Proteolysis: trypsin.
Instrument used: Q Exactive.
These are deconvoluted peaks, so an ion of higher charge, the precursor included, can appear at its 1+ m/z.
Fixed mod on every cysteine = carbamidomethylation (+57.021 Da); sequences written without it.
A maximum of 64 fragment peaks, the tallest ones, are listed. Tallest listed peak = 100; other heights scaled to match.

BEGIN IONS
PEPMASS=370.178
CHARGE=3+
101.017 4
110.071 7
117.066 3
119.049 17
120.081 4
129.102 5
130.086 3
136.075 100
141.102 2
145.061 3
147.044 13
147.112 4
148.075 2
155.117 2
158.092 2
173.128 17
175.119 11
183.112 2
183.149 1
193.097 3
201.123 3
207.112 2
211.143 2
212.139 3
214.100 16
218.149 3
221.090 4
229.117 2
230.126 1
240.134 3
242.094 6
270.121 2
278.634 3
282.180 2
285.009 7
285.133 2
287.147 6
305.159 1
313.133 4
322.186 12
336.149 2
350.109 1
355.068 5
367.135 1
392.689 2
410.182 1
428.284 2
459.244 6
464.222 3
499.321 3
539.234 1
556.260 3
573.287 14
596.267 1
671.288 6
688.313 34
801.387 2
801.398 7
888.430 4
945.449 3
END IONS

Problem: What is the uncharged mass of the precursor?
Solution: It comes to 1107.512 Da, via (m/z − 1.00728) × 3.

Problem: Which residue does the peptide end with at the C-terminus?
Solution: R, arginine.

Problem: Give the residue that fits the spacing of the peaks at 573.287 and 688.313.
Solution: Taking the difference yields 115.026, in agreement with aspartate (D), residue mass 115.027.

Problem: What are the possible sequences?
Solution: {"YGSIDNHFR": "99%"}

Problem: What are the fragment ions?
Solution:
175.119  y1 +R
322.186  y2 +F
459.244  y3 +H
230.126  y3²⁺
573.287  y4 +N
287.147  y4²⁺
688.313  y5 +D
801.398  y6 +I
888.430  y7 +S
945.449  y8 +G
221.090  b2 +YG
158.092  y1-NH3
305.159  y2-NH3
556.260  y4-NH3
278.634  y4-NH3²⁺
671.288  y5-NH3
336.149  y5-NH3²⁺
392.689  y6-NH3²⁺
464.222  y8-H2O²⁺
193.097  a2
117.066  internal-GS-CO
145.061  internal-GS
173.128  internal-SI-CO
183.112  internal-SI-H2O
201.123  internal-SI
229.117  internal-ID
285.133  internal-HF
367.135  internal-DNH
110.071  imm H
120.081  imm F
136.075  imm Y

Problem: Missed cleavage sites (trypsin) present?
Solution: None present.

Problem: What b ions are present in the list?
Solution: b2.

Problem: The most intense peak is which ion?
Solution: What appears at m/z 136.075 is imm Y, namely the immonium ion of tyrosine.

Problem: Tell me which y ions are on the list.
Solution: y1, y2, y3, y4, y5, y6, y7 and y8.